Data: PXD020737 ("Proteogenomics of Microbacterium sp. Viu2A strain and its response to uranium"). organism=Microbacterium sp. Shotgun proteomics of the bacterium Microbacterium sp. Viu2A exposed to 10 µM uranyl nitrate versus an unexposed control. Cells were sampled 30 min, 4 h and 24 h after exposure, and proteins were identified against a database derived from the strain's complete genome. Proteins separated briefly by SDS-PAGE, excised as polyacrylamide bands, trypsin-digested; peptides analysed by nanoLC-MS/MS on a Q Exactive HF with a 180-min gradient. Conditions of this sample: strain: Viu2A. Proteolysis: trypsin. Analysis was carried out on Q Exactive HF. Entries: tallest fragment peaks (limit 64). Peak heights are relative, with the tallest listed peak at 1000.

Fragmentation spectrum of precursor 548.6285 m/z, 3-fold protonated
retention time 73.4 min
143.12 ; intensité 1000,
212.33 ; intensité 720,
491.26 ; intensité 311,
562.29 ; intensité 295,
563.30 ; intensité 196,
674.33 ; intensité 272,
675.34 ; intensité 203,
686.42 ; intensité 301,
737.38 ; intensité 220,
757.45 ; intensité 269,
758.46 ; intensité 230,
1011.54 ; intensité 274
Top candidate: AVIERLEEAAAATGSR, fairly confident, 90%
Mods: none
Chemical formula: C68H118N22O25
Error: -0.1 ppm
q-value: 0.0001
Precursor neutral mass: 1642.864 Da
Stretches of unproven order: A1-V2, I3-A9, A12-R16
Fragment ions: 143.12 = a2 | 491.26 = y5 | 562.29 = y6 | 737.38 = y14^2 | 1011.54 = b9